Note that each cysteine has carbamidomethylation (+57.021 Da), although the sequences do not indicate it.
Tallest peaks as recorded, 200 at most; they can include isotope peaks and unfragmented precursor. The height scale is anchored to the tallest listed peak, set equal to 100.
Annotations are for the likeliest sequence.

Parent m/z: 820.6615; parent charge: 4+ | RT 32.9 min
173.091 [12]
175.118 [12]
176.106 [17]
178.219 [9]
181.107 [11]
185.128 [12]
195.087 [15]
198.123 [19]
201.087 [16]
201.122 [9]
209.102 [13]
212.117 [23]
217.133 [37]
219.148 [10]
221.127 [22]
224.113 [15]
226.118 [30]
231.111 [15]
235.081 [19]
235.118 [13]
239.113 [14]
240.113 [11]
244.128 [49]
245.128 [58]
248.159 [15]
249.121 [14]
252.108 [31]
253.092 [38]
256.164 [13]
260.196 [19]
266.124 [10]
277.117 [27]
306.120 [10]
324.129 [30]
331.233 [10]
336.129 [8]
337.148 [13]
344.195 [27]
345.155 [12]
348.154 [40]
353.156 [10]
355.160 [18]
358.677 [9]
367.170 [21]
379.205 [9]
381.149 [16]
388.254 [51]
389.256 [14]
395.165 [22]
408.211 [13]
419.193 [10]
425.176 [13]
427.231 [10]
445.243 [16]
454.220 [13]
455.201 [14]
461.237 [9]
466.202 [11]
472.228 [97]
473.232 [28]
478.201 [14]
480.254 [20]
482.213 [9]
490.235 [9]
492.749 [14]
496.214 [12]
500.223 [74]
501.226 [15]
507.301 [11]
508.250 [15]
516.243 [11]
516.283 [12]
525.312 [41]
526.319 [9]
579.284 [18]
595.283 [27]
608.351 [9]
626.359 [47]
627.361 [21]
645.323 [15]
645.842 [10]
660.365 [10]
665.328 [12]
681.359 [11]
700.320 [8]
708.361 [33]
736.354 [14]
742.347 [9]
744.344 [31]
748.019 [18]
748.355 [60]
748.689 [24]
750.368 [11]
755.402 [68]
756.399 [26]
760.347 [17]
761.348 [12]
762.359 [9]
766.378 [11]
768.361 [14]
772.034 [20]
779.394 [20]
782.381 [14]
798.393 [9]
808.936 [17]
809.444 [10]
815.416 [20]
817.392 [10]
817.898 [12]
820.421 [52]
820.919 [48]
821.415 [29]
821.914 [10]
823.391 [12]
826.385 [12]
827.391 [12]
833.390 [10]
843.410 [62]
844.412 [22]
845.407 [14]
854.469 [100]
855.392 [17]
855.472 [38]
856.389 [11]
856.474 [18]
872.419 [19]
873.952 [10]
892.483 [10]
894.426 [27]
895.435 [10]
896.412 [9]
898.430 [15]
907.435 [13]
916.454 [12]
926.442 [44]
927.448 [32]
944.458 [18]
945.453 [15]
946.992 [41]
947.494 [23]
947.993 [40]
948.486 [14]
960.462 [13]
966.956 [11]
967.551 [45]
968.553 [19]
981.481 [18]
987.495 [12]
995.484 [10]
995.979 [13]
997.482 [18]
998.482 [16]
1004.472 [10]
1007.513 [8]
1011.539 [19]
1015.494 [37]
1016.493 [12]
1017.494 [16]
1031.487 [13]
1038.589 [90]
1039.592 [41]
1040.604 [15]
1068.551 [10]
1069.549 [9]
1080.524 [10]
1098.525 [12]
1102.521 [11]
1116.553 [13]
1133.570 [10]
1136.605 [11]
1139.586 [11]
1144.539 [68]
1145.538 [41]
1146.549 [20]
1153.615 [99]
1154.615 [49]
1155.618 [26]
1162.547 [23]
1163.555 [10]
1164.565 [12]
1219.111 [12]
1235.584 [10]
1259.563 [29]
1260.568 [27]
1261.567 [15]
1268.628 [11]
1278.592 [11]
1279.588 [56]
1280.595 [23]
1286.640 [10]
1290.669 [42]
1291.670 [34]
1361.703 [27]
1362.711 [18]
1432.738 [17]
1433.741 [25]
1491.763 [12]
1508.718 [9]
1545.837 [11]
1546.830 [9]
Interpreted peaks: [(260.196, "y2"), (331.233, "y3"), (388.254, "y4"), (525.312, "y5"), (626.359, "y6"), (755.402, "y7"), (854.469, "y8"), (967.551, "y9"), (1038.589, "y10"), (1153.615, "y11"), (1290.669, "y12"), (645.842, "y12^2"), (1361.703, "y13"), (681.359, "y13^2"), (1432.738, "y14"), (1545.837, "y15"), (808.936, "y16^2"), (946.992, "y18^2"), (1068.551, "y20^2"), (779.394, "y22^3"), (1219.111, "y23^2"), (249.121, "b2"), (500.223, "b4"), (744.344, "b6"), (843.410, "b7"), (944.458, "b8"), (1015.494, "b9"), (508.250, "b9^2"), (1144.539, "b10"), (1259.563, "b11"), (995.484, "b18^2"), (748.019, "b20^3"), (608.351, "y6-H2O"), (708.361, "y14-NH3^2"), (231.111, "b2-H2O"), (345.155, "b3-H2O"), (482.213, "b4-H2O"), (826.385, "b7-NH3"), (926.442, "b8-H2O"), (997.482, "b9-H2O"), (221.127, "a2"), (472.228, "a4"), (815.416, "a7"), (987.495, "a9"), (173.091, "internal-TA"), (181.107, "internal-AH-CO"), (185.128, "internal-AL"), (195.087, "internal-HG"), (201.087, "internal-AE"), (201.122, "internal-VT"), (209.102, "internal-AH"), (217.133, "internal-PF-CO"), (224.113, "internal-NH-CO"), (235.118, "internal-HP"), (239.113, "internal-TH"), (244.128, "internal-N[Deamidated]K"), (245.128, "internal-PF"), (252.108, "internal-NH"), (253.092, "internal-HD"), (256.164, "internal-ALA"), (266.124, "internal-HGA"), (277.117, "internal-FE"), (324.129, "internal-AHD"), (344.195, "internal-PFV"), (348.154, "internal-FEA"), (353.156, "internal-TNH"), (367.170, "internal-THGA"), (379.205, "internal-HGAL"), (395.165, "internal-AAHD"), (425.176, "internal-ETHG"), (445.243, "internal-PFVT"), (461.237, "internal-FEAL"), (516.283, "internal-PFVTA"), (645.323, "internal-PFVTAE"), (389.256, "y4 13C"), (473.232, "a4 13C"), (501.226, "b4 13C"), (526.319, "y5 13C"), (627.361, "y6 13C"), (756.399, "y7 13C"), (809.444, "y16^2 13C"), (827.391, "b7-NH3 13C"), (844.412, "b7 13C"), (855.472, "y8 13C"), (856.474, "y8 13C2"), (927.448, "b8-H2O 13C"), (945.453, "b8 13C"), (947.494, "y18^2 13C"), (947.993, "y18^2 13C2"), (948.486, "y18^2 13C3"), (968.553, "y9 13C"), (995.979, "b18^2 13C"), (998.482, "b9-H2O 13C"), (1016.493, "b9 13C"), (1017.494, "b9 13C2"), (1039.592, "y10 13C"), (1145.538, "b10 13C"), (1146.549, "b10 13C2"), (1154.615, "y11 13C"), (1155.618, "y11 13C2"), (1260.568, "b11 13C"), (1261.567, "b11 13C2"), (1291.670, "y12 13C"), (1362.711, "y13 13C"), (1433.741, "y14 13C"), (1546.830, "y15 13C")]
Proposed peptide: FTNHPFVTAEN[Deamidated]KFEALAAHDAIVETHGALK, 90%
Calculated monoisotopic mass: 3278.6360 Da; Precursor mass error: -5.8 ppm; Intensity explained: 66%; Bonds covered: 24 of 29; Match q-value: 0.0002; Protein match: Fumarate hydratase class II (fumC, A5FAJ1)

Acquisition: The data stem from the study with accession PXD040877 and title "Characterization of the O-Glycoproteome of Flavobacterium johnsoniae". Source species: Flavobacterium johnsoniae UW101. Conditions of this sample: strain: UW101; material: soluble fraction; extract: SDS-PAGE gel bands, trypsin digest. Proteins were cut into peptides with trypsin. The instrument was Orbitrap Fusion Lumos.